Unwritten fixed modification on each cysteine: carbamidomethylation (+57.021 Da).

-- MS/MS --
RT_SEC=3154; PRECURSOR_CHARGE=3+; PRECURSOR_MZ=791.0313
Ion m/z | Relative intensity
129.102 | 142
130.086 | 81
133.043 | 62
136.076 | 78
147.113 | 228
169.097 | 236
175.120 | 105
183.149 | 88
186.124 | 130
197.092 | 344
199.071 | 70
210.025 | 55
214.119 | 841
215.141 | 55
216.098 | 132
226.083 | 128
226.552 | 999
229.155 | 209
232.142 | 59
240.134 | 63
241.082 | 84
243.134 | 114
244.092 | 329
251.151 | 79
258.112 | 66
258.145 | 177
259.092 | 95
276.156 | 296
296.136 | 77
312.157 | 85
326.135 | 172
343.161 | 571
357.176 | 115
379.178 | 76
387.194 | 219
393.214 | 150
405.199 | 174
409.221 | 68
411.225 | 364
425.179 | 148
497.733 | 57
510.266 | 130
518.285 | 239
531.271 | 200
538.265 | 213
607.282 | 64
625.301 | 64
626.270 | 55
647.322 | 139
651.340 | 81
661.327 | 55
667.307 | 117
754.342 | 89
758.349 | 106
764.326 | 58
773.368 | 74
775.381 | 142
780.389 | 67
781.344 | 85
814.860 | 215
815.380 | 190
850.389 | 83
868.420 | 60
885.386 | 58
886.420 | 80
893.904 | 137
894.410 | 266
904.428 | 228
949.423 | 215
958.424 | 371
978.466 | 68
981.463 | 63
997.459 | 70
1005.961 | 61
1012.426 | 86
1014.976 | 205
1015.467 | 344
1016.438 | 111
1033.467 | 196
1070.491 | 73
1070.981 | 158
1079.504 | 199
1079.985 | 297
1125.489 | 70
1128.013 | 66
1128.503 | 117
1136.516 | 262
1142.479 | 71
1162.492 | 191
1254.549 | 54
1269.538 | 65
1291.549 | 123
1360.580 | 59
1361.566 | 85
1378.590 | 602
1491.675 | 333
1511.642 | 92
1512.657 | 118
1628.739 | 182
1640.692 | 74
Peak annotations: 147.11 y1 +K, 276.16 y2 +E, 405.20 y3 +E, 518.29 y4 +L, 647.32 y5 +E, 775.38 y6 +Q, 904.43 y7 +E, 1033.47 y8 +E, 1291.55 y10 +EE, 1378.59 y11 +S, 1491.68 y12 +L, 1628.74 y13 +H, 814.86 y13++, 850.39 y14++ +A, 893.90 y15++ +S, 958.42 y16++ +E, 1014.98 y17++ +I, 1079.50 y18++ +E, 1136.52 y19++ +N, 214.12 b2 +VN, 343.16 b3 +E, 129.10 y1-H2O, 130.09 y1-NH3, 258.15 y2-H2O, 387.19 y3-H2O, 758.35 y6-NH3, 886.42 y7-H2O, 1015.47 y8-H2O, 1016.44 y8-NH3, 1360.58 y11-H2O, 1361.57 y11-NH3, 885.39 y15-NH3++, 949.42 y16-H2O++, 1005.96 y17-H2O++, 1070.49 y18-H2O++, 1070.98 y18-NH3++, 1128.01 y19-NH3++, 197.09 b2-NH3, 326.14 b3-NH3, 186.12 a2, 215.14 int. EI-CO, 216.10 int. NE-CO, 226.08 int. NE-H2O, 241.08 int. EE-H2O, 243.13 int. EI, 244.09 int. NE, 251.15 int. HL, 259.09 int. EE, 296.14 int. SAH, 357.18 int. NEI, 409.22 int. SAHL, 425.18 int. ESAH, 894.41 y15++ isotope
Putative IDs:
- VNEIESAHLSEEEEQELEEK [very strong]
Modified residues: none
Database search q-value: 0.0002
Neutral mass: 2370.072 Da
Order taken from the database: none

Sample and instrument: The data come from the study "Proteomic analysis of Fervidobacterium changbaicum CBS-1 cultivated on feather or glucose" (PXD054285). This sample is of Fervidobacterium changbaicum origin. Proteolytic enzyme: trypsin. Which instrument? Orbitrap Exploris 480.